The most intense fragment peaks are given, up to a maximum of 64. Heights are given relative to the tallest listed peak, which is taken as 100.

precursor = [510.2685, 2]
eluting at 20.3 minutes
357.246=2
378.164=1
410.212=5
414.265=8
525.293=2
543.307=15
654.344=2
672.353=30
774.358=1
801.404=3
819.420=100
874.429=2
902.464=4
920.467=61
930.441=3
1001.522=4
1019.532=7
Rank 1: VTFEEGPIK, confident
Modifications: none
Calculated monoisotopic mass: 1018.5335 Da
Precursor mass error: -10.8 ppm
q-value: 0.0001
Protein's organism: Periconia digitata
Observed mass: 1018.522 Da
Labelled peaks: 819.420 is y7, 920.467 is y8, 672.353 is y6, 543.307 is y5, 414.265 is y4, 1019.532 is p, 410.212 is y7++, 902.464 is y8-H2O, 801.404 is y7-H2O, 654.344 is y6-H2O, 357.246 is y3, 525.293 is y5-H2O, 378.164 is int(TFE)

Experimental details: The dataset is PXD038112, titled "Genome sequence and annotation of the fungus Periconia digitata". Sample species: Periconia digitata. Experimental condition: strain: Y3 (CNCM I-4278); material: mycelium. The digestion used trypsin. The instrument was timsTOF Pro.